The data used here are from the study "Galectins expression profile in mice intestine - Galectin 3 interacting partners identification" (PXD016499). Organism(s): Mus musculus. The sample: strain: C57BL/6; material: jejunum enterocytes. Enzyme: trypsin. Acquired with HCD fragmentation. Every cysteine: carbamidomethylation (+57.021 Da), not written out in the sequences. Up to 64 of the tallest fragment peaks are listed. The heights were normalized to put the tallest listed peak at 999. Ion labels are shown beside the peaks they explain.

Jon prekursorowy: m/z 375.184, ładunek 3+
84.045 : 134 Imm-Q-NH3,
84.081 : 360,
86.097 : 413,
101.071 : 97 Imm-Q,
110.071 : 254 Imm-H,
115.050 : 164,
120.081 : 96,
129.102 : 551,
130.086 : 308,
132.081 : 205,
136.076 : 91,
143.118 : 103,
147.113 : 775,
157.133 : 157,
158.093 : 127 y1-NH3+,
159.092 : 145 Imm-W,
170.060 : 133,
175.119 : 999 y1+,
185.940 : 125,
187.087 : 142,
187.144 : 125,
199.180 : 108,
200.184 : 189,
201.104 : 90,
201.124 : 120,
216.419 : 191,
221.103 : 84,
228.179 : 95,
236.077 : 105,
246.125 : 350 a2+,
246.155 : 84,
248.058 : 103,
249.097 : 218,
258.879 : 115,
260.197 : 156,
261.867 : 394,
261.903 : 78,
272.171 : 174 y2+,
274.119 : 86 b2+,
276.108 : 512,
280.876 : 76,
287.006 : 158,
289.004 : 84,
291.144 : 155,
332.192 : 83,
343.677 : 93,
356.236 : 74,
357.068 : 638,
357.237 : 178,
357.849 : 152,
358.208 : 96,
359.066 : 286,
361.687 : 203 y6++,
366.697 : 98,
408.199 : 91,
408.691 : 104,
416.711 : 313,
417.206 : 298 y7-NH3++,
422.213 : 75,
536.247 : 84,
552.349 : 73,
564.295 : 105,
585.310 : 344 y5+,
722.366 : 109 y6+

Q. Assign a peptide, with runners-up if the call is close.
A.
1) SWQHGQQPR, near certain

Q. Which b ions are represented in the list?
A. b2.

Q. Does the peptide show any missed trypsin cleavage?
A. Zero.